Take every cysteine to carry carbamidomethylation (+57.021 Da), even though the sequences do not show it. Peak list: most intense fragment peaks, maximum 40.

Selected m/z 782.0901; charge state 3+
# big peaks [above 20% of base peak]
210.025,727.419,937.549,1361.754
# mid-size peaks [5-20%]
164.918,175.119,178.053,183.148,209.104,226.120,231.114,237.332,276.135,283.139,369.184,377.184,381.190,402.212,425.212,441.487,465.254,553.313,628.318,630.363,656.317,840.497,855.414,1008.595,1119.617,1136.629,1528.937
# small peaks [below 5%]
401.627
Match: GAFTAAHAQKPQQAPLPPASLSR
Confidence: 0.99
Share of listed intensity explained: 67%
Backbone bonds with an ion: 11 of 22
From protein: Uncharacterized protein (LtaPh_0303100, A0A640K7A1)
Protein positions: 500-522
Taxon: Leishmania tarentolae
Precursor neutral mass: 2343.248 Da
Marked peaks: {"y1": 175.119, "internal AH": 209.104, "internal PQ": 226.120, "b3": 276.135, "b4": 377.184, "internal TAAH": 381.190, "a7": 628.318, "y6": 630.363, "b7": 656.317, "y7": 727.419, "y8": 840.497, "b9": 855.414, "y9": 937.549, "y10": 1008.595, "y11-NH3": 1119.617, "y13": 1361.754}

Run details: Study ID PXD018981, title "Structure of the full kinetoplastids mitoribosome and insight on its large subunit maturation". The study's record names Leishmania tarentolae and Trypanosoma cruzi cruzi. Cleaved with trypsin. Mass spectrometer Q Exactive, fragmentation HCD.